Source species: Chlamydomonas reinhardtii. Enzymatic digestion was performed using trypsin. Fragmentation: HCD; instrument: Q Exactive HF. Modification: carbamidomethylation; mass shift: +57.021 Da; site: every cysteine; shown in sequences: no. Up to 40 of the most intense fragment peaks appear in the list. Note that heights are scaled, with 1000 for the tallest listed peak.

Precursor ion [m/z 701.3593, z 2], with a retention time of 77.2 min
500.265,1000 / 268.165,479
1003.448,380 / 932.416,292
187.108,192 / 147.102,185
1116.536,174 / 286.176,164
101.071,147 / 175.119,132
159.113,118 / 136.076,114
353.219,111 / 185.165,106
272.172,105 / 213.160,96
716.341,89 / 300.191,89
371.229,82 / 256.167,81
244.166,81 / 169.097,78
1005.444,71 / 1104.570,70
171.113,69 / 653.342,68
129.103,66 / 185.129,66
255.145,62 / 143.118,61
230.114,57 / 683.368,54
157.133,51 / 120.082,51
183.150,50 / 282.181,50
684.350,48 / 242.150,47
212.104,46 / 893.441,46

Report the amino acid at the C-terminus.
Arginine (R).

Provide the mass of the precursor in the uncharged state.
1400.704 Da, which is the difference m/z − 1.00728 multiplied by 2.

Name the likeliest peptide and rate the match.
- VSVLASETDPMPR (almost certain)

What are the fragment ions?
157.133 = internal-LA-CO; 159.113 = a2; 169.097 = b2-H2O; 175.119 = y1; 185.129 = internal-LA; 185.165 = internal-VL-CO; 187.108 = b2; 213.160 = internal-VL; 255.145 = y2-NH3; 268.165 = b3-H2O; 272.172 = y2; 282.181 = internal-SVL-H2O; 286.176 = b3; 300.191 = internal-SVL; 371.229 = internal-SVLA; 500.265 = y4; 716.341 = y6; 932.416 = y8; 1003.448 = y9; 1116.536 = y10